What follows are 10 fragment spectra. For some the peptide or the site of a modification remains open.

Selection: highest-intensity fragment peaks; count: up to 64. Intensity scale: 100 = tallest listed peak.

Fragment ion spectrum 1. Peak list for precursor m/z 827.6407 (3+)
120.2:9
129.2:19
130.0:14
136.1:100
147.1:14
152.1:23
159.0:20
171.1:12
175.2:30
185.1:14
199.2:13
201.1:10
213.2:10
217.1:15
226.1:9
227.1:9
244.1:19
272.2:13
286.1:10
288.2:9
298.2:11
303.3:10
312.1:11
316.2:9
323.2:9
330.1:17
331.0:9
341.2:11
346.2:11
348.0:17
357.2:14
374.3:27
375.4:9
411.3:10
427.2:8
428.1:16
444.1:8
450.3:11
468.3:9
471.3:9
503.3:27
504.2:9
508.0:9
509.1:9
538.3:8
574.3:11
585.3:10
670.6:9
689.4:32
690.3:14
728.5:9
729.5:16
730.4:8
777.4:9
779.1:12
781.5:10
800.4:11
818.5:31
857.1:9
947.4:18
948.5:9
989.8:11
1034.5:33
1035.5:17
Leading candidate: no peptide assigned

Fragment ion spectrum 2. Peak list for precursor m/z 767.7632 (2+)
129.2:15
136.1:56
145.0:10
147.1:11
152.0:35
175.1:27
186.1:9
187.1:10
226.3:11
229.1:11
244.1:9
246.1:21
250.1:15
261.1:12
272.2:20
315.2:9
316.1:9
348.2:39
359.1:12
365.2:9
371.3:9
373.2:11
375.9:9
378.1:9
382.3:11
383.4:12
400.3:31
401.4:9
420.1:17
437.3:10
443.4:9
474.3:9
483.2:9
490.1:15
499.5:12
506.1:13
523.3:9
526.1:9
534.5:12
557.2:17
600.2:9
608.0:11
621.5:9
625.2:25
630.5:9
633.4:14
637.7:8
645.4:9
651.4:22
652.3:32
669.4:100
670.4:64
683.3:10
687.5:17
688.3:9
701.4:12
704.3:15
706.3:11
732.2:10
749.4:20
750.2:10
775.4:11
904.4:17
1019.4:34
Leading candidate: SGSGEDES[+79.9663]SEDEAR (confidence 0.65) / SGSGEDESS[+79.9663]EDEAR (confidence 0.35)
From protein: RNA polymerase II-associated factor 1 homolog (Paf1, Q8K2T8)
Peak annotations (first sequence): {"b2": 145.0, "y1": 175.1, "y2-NH3": 229.1, "y2": 246.1, "a4": 261.1, "y7^2": 437.3, "y4": 490.1, "y11^2": 652.3, "y6": 706.3, "y8-H3PO4": 904.4, "y9-H3PO4": 1019.4}

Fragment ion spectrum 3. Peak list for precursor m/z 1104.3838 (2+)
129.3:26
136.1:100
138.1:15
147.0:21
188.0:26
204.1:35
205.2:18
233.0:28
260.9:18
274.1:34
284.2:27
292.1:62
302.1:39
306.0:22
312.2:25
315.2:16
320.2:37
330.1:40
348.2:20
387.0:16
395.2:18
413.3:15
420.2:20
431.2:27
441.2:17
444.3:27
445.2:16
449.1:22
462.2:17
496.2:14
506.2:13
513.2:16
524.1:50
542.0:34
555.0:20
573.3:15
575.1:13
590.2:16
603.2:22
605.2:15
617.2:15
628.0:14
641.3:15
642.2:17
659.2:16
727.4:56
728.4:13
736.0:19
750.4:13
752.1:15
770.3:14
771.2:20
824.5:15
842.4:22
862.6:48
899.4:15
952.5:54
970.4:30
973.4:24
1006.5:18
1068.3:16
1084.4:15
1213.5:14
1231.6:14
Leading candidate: S[+79.9663]SYEGDEEEEMDHQEEGK (confidence 0.55) / SS[+79.9663]YEGDEEEEMDHQEEGK (confidence 0.45)
From protein: Ubiquitin carboxyl-terminal hydrolase 4 (Usp4, P35123)
Peak annotations (first sequence): {"Y immonium": 136.1, "y1": 147.0, "y2": 204.1, "y3-H2O": 315.2, "b3-H3PO4": 320.2, "y4-H2O": 444.3, "b4-H3PO4": 449.1, "y4": 462.2, "b5-H3PO4": 506.2, "y5-NH3": 573.3, "y5": 590.2, "y6": 727.4, "y6 iso1": 728.4, "b7-H3PO4": 750.4, "y7-H2O": 824.5, "y7": 842.4, "y8": 973.4, "y9-H2O": 1084.4, "y10-H2O": 1213.5, "y10": 1231.6}

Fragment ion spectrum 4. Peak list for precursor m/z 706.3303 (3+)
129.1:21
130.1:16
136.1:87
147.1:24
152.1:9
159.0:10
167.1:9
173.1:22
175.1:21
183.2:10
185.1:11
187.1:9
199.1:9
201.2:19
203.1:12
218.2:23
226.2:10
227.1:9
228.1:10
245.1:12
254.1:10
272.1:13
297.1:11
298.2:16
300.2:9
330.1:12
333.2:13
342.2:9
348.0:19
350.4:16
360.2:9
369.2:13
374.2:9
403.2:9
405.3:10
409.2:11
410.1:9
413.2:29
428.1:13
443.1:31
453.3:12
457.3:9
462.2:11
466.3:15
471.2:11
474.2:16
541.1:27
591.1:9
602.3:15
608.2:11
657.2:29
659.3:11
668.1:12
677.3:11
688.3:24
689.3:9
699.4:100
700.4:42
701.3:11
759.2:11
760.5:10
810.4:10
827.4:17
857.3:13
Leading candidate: unassigned

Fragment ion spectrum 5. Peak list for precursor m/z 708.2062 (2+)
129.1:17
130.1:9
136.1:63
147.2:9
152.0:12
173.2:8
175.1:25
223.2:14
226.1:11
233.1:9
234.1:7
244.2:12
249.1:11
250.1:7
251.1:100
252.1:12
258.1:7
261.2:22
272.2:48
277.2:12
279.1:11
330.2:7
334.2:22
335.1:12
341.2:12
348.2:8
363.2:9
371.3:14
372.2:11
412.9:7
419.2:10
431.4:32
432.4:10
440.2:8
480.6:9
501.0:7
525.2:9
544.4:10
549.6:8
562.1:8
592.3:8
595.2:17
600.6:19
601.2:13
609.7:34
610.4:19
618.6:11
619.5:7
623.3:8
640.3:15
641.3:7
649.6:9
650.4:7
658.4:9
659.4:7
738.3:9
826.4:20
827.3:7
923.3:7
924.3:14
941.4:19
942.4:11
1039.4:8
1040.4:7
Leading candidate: DYDGEDS[+79.9663]DS[+79.9663]PR (confidence 0.99)
From protein: Serine/threonine-protein kinase MRCK alpha (Cdc42bpa, Q3UU96)
Peak annotations: {"Y immonium": 136.1, "y1": 175.1, "a2": 251.1, "b2-H2O": 261.2, "y2": 272.2, "b2": 279.1, "y3-H3PO4": 341.2, "b5-H2O": 562.1, "y5-H3PO4": 623.3, "y6-H3PO4": 738.3, "y8-H3PO4": 924.3, "y9-H3PO4": 1039.4}

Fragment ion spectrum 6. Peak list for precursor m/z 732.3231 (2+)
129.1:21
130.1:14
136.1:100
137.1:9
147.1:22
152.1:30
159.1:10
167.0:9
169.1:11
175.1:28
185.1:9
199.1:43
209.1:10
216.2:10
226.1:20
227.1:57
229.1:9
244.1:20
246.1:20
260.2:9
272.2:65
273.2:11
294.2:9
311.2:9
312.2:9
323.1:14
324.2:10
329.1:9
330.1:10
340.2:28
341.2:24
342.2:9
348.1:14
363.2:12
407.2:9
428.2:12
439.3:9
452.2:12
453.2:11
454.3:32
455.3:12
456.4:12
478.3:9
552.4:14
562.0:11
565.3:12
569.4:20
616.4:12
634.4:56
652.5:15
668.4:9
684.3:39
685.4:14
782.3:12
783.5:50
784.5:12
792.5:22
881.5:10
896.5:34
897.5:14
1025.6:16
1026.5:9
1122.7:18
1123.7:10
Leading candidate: ENPELVDDLS[+79.9663]PR (confidence 0.99)
From protein: Protein piccolo (Pclo, Q9QYX7)
Peak annotations: {"y1": 175.1, "a2": 216.2, "b2-H2O": 226.1, "b2-NH3": 227.1, "b2": 244.1, "y2": 272.2, "b3-H2O": 323.1, "y3": 439.3, "b4-H2O": 452.2, "y4-H3PO4": 454.3, "y4-H3PO4 iso1": 455.3, "y4": 552.4, "b5-H2O": 565.3, "y5-H3PO4": 569.4, "y6-H3PO4": 684.3, "y6-H3PO4 iso1": 685.4, "y6": 782.3, "y7-H3PO4": 783.5, "y7-H3PO4 iso1": 784.5, "y7": 881.5, "y8-H3PO4": 896.5, "y8-H3PO4 iso1": 897.5, "y9-H3PO4 or b9": 1025.6, "y10-H3PO4": 1122.7, "y10-H3PO4 iso1": 1123.7}

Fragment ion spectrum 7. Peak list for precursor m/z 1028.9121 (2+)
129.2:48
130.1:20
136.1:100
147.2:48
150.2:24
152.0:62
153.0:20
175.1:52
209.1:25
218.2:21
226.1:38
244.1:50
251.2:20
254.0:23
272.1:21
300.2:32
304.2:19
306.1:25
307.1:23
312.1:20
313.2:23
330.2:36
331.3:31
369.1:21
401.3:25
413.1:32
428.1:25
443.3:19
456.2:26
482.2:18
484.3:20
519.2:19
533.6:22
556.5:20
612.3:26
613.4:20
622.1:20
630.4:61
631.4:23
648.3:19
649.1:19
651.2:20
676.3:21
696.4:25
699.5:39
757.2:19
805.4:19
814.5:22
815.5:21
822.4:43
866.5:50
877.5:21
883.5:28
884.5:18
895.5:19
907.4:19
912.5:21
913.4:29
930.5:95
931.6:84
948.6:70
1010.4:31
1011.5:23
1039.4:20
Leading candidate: KDSFSQESS[+79.9663]PSS[+79.9663]PSDLAK (confidence 0.35) / KDSFSQES[+79.9663]SPSS[+79.9663]PSDLAK (confidence 0.30) / KDSFSQES[+79.9663]S[+79.9663]PSSPSDLAK (confidence 0.15) / KDSFSQESS[+79.9663]PS[+79.9663]SPSDLAK (confidence 0.10)
From protein: Protein piccolo (Pclo, Q9QYX7)
Peak annotations (first sequence): {"y1-H2O": 129.2, "y1": 147.2, "y2": 218.2, "b2-H2O": 226.1, "b2": 244.1, "b3-H2O": 313.2, "y6-H2O": 612.3, "y6": 630.4, "y6 iso1": 631.4, "b6-NH3": 676.3, "y7-H3PO4": 699.5, "b7-NH3": 805.4, "b7": 822.4, "y9-H3PO4": 883.5}

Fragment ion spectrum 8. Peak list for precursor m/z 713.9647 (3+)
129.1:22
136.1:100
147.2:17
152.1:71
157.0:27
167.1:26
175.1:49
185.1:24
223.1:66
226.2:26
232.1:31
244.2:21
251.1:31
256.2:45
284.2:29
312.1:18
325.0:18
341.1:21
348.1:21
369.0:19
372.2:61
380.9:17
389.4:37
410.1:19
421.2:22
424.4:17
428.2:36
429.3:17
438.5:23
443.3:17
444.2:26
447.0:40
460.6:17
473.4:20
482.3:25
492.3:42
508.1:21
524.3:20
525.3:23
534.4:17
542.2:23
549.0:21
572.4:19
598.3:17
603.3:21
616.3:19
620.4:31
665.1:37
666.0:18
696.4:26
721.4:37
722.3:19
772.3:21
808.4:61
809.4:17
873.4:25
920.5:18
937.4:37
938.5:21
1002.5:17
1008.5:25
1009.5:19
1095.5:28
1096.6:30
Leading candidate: AAPWGSNPS[+79.9663]PSAESTQAMDR (confidence 0.65) / AAPWGS[+79.9663]NPSPSAESTQAMDR (confidence 0.20) / something unlisted (confidence 0.15)
From protein: Dedicator of cytokinesis protein 7 (Dock7, Q8R1A4)
Peak annotations (first sequence): {"y1": 175.1, "y3": 421.2, "y4": 492.3, "y5-NH3": 603.3, "y5": 620.4, "y6": 721.4, "y6 iso1": 722.3, "y7": 808.4, "y7 iso1": 809.4, "y8": 937.4, "y8 iso1": 938.5, "y9": 1008.5, "y9 iso1": 1009.5, "y10": 1095.5}

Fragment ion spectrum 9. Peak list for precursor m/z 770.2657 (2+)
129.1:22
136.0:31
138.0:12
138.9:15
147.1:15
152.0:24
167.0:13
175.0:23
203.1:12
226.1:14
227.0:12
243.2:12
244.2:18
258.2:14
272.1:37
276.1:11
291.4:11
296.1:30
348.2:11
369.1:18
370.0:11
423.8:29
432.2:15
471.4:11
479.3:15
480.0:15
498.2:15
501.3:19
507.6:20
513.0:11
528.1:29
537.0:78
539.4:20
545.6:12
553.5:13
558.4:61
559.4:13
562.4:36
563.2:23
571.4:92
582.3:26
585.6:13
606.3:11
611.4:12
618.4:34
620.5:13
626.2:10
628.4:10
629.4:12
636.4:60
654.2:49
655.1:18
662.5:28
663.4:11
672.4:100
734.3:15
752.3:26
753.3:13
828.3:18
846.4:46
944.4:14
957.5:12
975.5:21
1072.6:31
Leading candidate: SDS[+79.9663]PES[+79.9663]DTEREK (confidence 0.85) / SDS[+79.9663]PESDT[+79.9663]EREK (confidence 0.10)
From protein: Pre-mRNA-processing factor 40 homolog A (Prpf40a, Q9R1C7)
Peak annotations (first sequence): {"y1-H2O": 129.1, "y1": 147.1, "a2": 175.0, "b2": 203.1, "y2-H2O": 258.2, "b3-H3PO4": 272.1, "y2": 276.1, "b4-H3PO4": 369.1, "y3": 432.2, "b5-H3PO4": 498.2, "y9-H3PO4^2 or y8^2": 537.0, "y5": 662.5, "y5 iso1": 663.4, "y7-H3PO4": 846.4, "y7": 944.4, "y8-H3PO4": 975.5, "y9-H3PO4": 1072.6}

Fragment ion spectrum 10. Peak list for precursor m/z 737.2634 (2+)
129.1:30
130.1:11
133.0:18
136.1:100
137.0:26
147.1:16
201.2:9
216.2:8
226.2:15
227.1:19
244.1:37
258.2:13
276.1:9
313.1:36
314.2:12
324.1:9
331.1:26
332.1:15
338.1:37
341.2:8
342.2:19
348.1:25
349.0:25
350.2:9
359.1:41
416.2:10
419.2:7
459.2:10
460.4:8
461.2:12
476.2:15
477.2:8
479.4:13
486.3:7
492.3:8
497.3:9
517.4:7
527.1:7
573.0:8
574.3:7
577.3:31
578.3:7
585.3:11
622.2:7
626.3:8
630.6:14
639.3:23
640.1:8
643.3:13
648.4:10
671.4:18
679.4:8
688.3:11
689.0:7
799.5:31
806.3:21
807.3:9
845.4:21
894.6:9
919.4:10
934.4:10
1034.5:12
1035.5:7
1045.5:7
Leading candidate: DQDLY[+79.9663]S[+79.9663]DKSDK (confidence 0.90) / DQDLYS[+79.9663]DKS[+79.9663]DK (confidence 0.10)
From protein: Oxysterol-binding protein-related protein 8 (Osbpl8, B9EJ86)
Peak annotations (first sequence): {"y1-H2O": 129.1, "y1": 147.1, "a2": 216.2, "b2-H2O": 226.2, "b2-NH3": 227.1, "b2": 244.1, "a3 or y3-H2O": 331.1, "b3-H2O": 341.2, "b3-NH3": 342.2, "b3": 359.1, "y4-H2O": 459.2, "y5-H2O": 574.3, "precursor-H3PO4^2": 688.3}

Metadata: The sample under study is from Mus musculus. Data were collected on Orbitrap Fusion Lumos. Expect fragment mass errors of up to 0.5 m/z.